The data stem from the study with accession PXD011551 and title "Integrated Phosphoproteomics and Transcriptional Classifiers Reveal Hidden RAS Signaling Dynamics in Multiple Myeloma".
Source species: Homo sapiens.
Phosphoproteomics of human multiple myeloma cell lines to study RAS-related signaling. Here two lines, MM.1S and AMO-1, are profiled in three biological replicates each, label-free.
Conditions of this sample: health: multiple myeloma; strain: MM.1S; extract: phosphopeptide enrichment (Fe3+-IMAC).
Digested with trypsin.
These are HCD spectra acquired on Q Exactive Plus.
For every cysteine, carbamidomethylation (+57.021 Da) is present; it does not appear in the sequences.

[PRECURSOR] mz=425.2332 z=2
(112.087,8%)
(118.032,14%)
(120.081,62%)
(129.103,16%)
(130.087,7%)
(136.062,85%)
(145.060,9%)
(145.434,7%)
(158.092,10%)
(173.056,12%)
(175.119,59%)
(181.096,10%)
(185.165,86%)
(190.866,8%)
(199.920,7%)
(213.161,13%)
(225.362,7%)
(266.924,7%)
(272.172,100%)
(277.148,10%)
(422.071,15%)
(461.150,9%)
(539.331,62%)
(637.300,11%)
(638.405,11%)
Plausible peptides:
#1 IVLAT(+79.97)PR (confidence 98%)
Elemental formula: C35H65N10O12P
Monoisotopic mass: 848.4521 Da
Cleavages seen: 3 of 6
Order not fixed by the main ion series: I1-V2, L3-T5
Fragment annotation:
m/z 272.172: y2
m/z 185.165: a2
m/z 539.331: y5-98
m/z 175.119: y1
m/z 213.161: b2
m/z 638.405: y6-98
m/z 637.300: y5
m/z 158.092: y1-17
m/z 112.087: imm(R-17)